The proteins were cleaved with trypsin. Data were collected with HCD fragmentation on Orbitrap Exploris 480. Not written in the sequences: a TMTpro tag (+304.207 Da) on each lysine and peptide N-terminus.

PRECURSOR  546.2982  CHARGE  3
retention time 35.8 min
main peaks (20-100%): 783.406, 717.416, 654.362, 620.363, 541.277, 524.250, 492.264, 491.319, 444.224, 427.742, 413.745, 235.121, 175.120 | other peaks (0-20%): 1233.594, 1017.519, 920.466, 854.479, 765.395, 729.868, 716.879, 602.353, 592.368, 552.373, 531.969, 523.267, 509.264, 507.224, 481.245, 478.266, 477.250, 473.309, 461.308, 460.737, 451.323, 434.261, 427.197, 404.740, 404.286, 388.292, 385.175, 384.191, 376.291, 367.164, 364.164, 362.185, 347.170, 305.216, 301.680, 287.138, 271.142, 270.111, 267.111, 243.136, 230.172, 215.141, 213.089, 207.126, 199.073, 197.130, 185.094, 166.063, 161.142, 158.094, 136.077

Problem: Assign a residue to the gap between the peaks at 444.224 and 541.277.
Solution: The gap equals 97.053 and corresponds to proline (P), which has a residue mass of 97.053.

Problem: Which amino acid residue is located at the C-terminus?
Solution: Residue: arginine (R).

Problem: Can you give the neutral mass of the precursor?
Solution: The value is 1635.873 Da, the product of (m/z − 1.00728) and 3.

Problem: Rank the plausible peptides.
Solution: VSEPHELPPGDR
Match probability: 99%

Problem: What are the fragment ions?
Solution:
158.094 y1-NH3
175.120 y1
207.126 internal PH-CO
215.141 internal EL-CO
235.121 internal PH
243.136 internal EL
267.111 internal HE
270.111 internal PGD
271.142 y5++
305.216 intact tag
347.170 y3
364.164 internal EPH
367.164 internal PPGD
376.291 a1
404.286 b1
427.197 y4-NH3
427.742 b5++
444.224 y4
460.737 y8++
473.309 b2-H2O
477.250 internal PHEL
491.319 b2
492.264 b6++
509.264 y9++
523.267 y5-H2O
524.250 y5-NH3
541.277 y5
592.368 a3
602.353 b3-H2O
620.363 b3
654.362 y6
717.416 b4
765.395 y7-H2O
783.406 y7
854.479 b5
920.466 y8
1017.519 y9
1233.594 y11

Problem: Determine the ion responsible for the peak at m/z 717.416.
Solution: Identity of m/z 717.416: b4 - the first 4 residues (VSEP), charge 1+.